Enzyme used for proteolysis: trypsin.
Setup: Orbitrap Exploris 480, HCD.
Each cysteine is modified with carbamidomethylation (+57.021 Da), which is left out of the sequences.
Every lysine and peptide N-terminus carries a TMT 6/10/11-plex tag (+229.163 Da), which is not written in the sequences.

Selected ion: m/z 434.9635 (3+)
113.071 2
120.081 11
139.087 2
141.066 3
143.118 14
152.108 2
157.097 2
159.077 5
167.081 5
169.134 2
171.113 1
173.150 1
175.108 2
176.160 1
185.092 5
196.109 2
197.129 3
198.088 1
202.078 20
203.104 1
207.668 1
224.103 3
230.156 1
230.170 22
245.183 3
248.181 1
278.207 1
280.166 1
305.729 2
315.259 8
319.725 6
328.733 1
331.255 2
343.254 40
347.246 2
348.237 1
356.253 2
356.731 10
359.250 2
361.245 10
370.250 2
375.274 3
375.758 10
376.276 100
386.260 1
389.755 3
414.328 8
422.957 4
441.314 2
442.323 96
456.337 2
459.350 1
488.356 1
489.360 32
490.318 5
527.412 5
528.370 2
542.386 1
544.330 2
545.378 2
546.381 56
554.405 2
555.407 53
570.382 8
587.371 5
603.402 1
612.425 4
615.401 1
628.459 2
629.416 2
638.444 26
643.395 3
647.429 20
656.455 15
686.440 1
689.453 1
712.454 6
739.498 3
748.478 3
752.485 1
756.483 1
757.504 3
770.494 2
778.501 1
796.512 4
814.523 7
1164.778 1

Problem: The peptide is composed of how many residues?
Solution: 8 amino acid residues.

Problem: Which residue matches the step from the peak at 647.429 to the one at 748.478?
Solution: They sit 101.049 apart, and that matches threonine (T) (residue mass 101.048).

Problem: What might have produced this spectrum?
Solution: LVLTTGLK
Estimated confidence: 99%

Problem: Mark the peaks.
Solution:
int(TG-H2O)	141.07
int(GL-CO)	143.12
int(TG)	159.08
int(GL)	171.11
int(TT-CO)	175.11
int(TT-H2O)	185.09
int(TT)	203.10
whole tag	230.17
y2++	245.18
a1	315.26
b1	343.25
y1-NH3	359.25
y1	376.28
a2	414.33
b2	442.32
y2	489.36
a3	527.41
y3-H2O	528.37
y3	546.38
b3	555.41
a4	628.46
y4-H2O	629.42
b4-H2O	638.44
y4	647.43
b4	656.46
b5-H2O	739.50
y5	748.48
b5	757.50
b6-H2O	796.51
b6	814.52

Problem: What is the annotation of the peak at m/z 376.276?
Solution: m/z 376.276 represents y1, namely the last residue (K), charge 1+.